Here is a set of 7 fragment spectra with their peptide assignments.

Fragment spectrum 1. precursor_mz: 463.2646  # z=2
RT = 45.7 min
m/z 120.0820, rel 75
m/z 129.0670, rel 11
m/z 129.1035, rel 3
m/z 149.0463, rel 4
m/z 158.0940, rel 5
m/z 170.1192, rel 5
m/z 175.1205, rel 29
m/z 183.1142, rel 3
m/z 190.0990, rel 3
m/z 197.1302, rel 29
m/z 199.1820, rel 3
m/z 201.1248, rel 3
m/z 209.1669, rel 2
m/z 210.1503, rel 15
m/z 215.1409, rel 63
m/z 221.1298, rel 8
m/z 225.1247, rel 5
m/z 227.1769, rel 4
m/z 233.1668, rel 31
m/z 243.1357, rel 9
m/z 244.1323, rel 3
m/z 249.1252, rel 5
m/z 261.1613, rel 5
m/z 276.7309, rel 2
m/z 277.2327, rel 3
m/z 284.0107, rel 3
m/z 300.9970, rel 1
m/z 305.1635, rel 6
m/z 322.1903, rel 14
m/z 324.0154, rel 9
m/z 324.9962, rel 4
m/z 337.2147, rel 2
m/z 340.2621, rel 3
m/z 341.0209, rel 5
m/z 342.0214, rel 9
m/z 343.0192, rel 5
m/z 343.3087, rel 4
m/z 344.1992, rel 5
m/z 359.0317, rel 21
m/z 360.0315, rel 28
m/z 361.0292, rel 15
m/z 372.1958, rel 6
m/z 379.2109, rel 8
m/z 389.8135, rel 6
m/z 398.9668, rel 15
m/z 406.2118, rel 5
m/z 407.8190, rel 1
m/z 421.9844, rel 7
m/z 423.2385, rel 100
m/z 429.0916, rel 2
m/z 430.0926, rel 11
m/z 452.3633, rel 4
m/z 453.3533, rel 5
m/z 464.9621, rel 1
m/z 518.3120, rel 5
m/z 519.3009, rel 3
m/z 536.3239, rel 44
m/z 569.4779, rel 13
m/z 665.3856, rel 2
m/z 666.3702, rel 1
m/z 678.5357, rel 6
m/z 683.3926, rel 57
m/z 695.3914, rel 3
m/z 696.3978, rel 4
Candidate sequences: {"EIFITFR": "probable"}
Modified residues: none
Theoretical neutral mass: 924.5069 Da
Matched intensity: 62%
Interpreted peaks:
imm(F): 120.08
y1-NH3: 158.09
y1: 175.12
a2: 215.14
int(TF-CO): 221.13
b2-H2O: 225.12
int(IF-CO): 233.17
b2: 243.14
int(TF): 249.13
int(IF): 261.16
y2-NH3: 305.16
y2: 322.19
b3-H2O: 372.20
y3-NH3: 406.21
y3: 423.24
y4-H2O: 518.31
y4-NH3: 519.30
y4: 536.32
y5-H2O: 665.39
y5-NH3: 666.37
y5: 683.39

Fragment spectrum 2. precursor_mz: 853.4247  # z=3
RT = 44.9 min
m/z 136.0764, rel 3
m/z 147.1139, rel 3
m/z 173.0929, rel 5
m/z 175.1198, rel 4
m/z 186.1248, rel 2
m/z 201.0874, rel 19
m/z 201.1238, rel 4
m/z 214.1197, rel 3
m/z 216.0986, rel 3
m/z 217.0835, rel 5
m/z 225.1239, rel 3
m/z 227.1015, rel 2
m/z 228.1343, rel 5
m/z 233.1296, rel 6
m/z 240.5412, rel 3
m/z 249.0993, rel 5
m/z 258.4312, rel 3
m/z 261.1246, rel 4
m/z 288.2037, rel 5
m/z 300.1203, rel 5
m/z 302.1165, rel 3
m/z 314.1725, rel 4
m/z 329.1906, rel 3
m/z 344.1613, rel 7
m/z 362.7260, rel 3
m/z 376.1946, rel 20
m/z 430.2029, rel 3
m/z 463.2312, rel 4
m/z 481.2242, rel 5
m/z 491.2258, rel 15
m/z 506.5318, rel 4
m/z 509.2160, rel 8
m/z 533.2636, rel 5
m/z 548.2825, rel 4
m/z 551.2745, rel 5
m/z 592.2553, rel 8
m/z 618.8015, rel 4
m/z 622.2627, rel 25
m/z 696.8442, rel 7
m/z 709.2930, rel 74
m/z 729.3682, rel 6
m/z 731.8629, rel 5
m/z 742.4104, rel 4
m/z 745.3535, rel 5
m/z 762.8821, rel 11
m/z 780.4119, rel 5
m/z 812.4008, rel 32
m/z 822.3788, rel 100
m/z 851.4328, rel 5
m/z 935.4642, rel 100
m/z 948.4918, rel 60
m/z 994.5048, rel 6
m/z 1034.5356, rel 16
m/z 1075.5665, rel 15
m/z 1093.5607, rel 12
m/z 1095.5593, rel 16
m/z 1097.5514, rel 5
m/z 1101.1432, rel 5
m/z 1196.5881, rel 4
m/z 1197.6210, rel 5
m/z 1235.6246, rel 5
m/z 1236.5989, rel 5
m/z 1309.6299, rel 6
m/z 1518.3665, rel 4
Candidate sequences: {"AEISQIHQSVTDTNVILSMDNSR": "confident"}
Modified residues: none
Theoretical neutral mass: 2557.2442 Da
Matched intensity: 66%
Interpreted peaks:
a2: 173.09
y1: 175.12
int(NV-CO): 186.12
b2: 201.09
int(IS): 201.12
int(NV): 214.12
int(SQ): 216.10
int(TD): 217.08
b3: 314.17
y3: 376.19
y4: 491.23
y5: 622.26
b13-H2O^2: 696.84
y6: 709.29
b14^2: 762.88
b15^2: 812.40
y7: 822.38
y8: 935.46
b9: 994.50
y9: 1034.54
b10-H2O: 1075.57
b10: 1093.56
b12: 1309.63

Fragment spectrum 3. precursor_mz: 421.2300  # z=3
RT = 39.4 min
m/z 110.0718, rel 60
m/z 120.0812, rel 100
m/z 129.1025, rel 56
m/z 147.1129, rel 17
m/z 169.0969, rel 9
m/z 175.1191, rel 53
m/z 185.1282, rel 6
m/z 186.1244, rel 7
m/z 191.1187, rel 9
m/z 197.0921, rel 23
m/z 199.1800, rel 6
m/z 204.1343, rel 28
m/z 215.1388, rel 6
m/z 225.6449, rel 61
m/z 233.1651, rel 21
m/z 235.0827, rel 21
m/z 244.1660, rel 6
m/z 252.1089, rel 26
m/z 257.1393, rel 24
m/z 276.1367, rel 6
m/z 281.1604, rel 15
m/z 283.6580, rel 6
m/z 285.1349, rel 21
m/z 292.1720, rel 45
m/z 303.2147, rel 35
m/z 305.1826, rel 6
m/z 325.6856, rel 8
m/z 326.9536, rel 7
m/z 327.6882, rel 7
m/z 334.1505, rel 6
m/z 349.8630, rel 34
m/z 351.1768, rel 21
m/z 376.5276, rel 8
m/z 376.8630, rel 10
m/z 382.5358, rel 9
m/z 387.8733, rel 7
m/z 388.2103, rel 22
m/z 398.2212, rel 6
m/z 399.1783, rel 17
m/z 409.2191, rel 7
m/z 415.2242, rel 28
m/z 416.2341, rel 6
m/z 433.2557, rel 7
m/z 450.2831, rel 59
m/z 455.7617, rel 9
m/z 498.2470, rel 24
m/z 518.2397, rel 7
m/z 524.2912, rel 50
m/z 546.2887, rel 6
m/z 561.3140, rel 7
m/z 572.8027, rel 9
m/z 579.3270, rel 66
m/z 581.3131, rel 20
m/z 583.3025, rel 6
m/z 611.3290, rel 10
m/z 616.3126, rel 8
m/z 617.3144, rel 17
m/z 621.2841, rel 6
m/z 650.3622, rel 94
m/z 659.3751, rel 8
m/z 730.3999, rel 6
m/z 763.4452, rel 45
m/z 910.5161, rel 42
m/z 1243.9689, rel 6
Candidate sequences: {"VNHFIAEFKR via the M+1 peak": "probable"}
Modified residues: none
Theoretical neutral mass: 1259.6775 Da
Matched intensity: 71%
Interpreted peaks:
imm(H): 110.07
imm(F): 120.08
y1: 175.12
int(IA): 185.13
a2: 186.12
b2-NH3: 197.09
y3^2: 225.64
int(NH): 252.11
int(HF-CO): 257.14
y4-H2O^2: 281.16
int(HF): 285.13
y2: 303.21
y5^2: 325.69
b3-NH3: 334.15
y8^3: 349.86
b3: 351.18
int(HFI): 398.22
int(NHF): 399.18
precursor-NH3^3: 415.22
y3-NH3: 433.26
y3: 450.28
y7^2: 455.76
b4: 498.25
y8^2: 524.29
y4-H2O: 561.31
y9-NH3^2: 572.80
y4: 579.33
y9^2: 581.31
b5: 611.33
y5: 650.36
y6: 763.45
y7: 910.52

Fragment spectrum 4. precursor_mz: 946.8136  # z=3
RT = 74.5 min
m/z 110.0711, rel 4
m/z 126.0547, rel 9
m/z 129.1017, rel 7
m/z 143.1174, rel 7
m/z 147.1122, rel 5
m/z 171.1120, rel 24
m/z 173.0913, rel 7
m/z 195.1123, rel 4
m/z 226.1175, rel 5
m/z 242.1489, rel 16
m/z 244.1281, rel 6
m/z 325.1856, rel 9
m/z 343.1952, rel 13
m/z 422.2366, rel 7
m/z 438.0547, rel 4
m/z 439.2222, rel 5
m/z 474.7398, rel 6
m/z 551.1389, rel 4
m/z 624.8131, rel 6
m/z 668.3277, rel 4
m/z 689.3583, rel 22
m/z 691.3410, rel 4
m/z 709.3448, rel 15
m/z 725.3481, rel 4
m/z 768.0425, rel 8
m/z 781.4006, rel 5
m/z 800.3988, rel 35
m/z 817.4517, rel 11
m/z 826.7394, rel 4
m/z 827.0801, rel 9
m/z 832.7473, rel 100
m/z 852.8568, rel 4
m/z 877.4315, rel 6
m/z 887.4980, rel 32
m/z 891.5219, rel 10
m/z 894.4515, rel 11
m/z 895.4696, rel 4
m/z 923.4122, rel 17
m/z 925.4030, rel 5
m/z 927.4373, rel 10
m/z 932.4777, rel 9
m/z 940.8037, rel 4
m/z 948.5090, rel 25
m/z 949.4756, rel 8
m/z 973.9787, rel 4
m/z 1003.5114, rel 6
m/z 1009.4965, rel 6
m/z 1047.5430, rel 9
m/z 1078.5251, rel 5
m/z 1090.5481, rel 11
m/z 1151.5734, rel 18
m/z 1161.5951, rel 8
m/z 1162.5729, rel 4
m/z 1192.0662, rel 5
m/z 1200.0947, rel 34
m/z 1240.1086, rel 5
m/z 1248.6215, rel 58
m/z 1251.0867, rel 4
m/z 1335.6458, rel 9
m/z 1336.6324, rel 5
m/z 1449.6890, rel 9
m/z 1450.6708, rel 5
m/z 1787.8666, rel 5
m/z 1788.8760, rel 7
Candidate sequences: {"VAATPPPSTASAPAAVNSSASADKPLSNMK": "confident"}
Modified residues: none
Theoretical neutral mass: 2837.4229 Da
Matched intensity: 47%
Interpreted peaks:
y1-H2O: 129.10
a2: 143.12
y1: 147.11
b2: 171.11
int(AT): 173.09
int(PP): 195.11
b3: 242.15
int(DK): 244.13
b4-H2O: 325.19
b4: 343.20
b5-H2O: 422.24
y12^2: 624.81
y13^2: 668.33
y6: 689.36
y14^2: 725.35
y7: 817.45
y18^2: 894.45
y8: 932.48
precursor-H2O^3: 940.80
y9: 1003.51
y10: 1090.55
y24^2: 1151.57
y11: 1161.60
y25^2: 1200.09
y26-NH3^2: 1240.11
y12: 1248.62
y13: 1335.65
y14: 1449.69
y18: 1787.87
y18+i: 1788.88

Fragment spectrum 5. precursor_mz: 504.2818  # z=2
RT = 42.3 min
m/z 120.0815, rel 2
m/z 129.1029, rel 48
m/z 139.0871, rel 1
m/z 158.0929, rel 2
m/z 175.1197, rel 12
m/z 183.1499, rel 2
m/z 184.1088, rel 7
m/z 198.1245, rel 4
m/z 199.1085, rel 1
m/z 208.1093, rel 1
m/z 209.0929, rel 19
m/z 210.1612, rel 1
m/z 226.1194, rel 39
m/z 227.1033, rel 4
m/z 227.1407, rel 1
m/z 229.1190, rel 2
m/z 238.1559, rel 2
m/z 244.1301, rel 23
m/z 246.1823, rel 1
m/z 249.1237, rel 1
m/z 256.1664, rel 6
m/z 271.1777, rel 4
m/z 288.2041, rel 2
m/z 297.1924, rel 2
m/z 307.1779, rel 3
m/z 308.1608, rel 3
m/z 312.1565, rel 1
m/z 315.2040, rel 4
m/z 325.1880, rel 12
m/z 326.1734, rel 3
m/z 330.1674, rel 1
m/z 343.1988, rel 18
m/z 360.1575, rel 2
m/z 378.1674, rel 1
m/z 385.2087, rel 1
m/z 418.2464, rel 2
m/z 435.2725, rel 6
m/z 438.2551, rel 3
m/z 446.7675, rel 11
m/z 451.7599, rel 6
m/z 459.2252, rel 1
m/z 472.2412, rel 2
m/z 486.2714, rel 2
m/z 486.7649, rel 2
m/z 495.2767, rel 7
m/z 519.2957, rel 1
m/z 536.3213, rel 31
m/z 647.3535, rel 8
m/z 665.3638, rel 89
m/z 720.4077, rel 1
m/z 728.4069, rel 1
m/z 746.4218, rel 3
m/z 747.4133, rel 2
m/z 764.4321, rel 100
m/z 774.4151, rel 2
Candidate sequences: {"DKVETFLR": "confident"}
Modified residues: none
Theoretical neutral mass: 1006.5447 Da
Matched intensity: 77%
Interpreted peaks:
imm(F): 120.08
y1-NH3: 158.09
y1: 175.12
b2-H2O: 226.12
b2-NH3: 227.10
int(VE): 229.12
b2: 244.13
int(TF): 249.12
y2-NH3: 271.18
y2: 288.20
int(VET-H2O): 312.16
a3: 315.20
b3-H2O: 325.19
b3-NH3: 326.17
int(VET): 330.17
b3: 343.20
int(ETF-H2O): 360.16
int(ETF): 378.17
y3-NH3: 418.25
y3: 435.27
y7-NH3^2: 438.26
y7^2: 446.77
b4: 472.24
precursor-H2O^2: 495.28
y4-NH3: 519.30
y4: 536.32
y5-H2O: 647.35
y5: 665.36
y6-H2O: 746.42
y6-NH3: 747.41
y6: 764.43

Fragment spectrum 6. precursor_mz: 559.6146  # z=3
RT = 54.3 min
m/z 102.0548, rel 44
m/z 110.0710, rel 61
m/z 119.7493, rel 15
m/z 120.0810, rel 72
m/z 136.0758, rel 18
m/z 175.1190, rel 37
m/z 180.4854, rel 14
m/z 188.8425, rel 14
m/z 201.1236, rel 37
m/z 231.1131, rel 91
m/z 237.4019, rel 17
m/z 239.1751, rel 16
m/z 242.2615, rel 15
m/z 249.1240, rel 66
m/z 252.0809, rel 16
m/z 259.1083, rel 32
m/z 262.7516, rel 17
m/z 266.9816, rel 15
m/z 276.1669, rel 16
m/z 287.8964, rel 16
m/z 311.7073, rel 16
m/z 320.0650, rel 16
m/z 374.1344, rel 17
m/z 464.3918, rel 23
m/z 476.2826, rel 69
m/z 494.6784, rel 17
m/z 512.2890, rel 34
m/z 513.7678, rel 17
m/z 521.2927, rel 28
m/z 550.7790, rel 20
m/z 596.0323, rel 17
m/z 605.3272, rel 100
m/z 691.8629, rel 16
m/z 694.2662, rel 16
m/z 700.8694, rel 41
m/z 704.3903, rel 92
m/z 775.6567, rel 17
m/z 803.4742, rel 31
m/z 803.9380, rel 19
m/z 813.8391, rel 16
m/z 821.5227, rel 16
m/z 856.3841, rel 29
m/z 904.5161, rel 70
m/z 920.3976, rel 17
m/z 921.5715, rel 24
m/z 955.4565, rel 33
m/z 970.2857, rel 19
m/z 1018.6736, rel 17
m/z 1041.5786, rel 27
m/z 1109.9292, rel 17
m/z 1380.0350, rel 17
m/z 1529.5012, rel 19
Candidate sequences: {"EFDLMHTVVESLTR": "confident"}
Modified residues: none
Theoretical neutral mass: 1675.8240 Da
Matched intensity: 61%
Interpreted peaks:
a1: 102.05
imm(H): 110.07
imm(F): 120.08
y1: 175.12
int(TV): 201.12
a2: 249.12
b2-H2O: 259.11
y2: 276.17
b3-H2O: 374.13
y4: 476.28
y9-H2O^2: 512.29
y9^2: 521.29
y5: 605.33
y12-H2O^2: 691.86
y12^2: 700.87
y6: 704.39
y7: 803.47
b7-H2O: 856.38
y8: 904.52
b8-H2O: 955.46
y9: 1041.58

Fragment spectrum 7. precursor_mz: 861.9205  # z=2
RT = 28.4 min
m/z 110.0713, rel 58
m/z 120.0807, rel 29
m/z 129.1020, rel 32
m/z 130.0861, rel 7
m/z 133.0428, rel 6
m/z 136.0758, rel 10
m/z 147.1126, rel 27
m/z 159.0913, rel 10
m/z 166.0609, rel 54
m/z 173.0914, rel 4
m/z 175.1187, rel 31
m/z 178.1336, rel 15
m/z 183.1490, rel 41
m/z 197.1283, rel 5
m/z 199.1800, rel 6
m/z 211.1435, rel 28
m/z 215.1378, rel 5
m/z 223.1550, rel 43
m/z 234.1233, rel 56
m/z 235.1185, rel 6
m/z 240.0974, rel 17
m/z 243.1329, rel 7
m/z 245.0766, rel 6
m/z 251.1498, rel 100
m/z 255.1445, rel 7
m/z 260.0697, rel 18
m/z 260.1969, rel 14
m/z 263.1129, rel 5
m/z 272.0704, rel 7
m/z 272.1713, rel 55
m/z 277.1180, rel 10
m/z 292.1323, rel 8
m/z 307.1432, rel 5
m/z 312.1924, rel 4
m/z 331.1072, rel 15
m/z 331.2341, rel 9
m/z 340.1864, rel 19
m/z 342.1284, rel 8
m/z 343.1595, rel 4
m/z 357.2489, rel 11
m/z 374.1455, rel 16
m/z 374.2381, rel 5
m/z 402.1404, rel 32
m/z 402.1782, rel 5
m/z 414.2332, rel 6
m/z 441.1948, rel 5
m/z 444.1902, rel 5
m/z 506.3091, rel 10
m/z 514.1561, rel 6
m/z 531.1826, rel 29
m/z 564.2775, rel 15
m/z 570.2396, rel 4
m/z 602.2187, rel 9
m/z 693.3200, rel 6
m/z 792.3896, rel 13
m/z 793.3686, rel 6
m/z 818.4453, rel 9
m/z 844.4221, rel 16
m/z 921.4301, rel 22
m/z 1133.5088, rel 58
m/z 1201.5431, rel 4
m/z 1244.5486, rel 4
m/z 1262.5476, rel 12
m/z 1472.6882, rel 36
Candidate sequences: {"LHPLEPDEVEYEPR": "confident"}
Modified residues: none
Theoretical neutral mass: 1721.8261 Da
Matched intensity: 53%
Interpreted peaks:
imm(H): 110.07
imm(Y): 136.08
y1: 175.12
int(PL-CO): 183.15
int(PL): 211.14
int(LE-CO): 215.14
a2: 223.16
int(HP): 235.12
int(LE): 243.13
int(DE): 245.08
b2: 251.15
y2-NH3: 255.14
y2: 272.17
int(PLE): 340.19
int(EPD): 342.13
int(PDEV): 441.19
y4: 564.28
int(PDEVE): 570.24
y5: 693.32
y6: 792.39
y7: 921.43
y9: 1133.51
y10-H2O: 1244.55
y10: 1262.55
y12: 1472.69

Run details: Species of origin: Homo sapiens. Fragmentation type: HCD.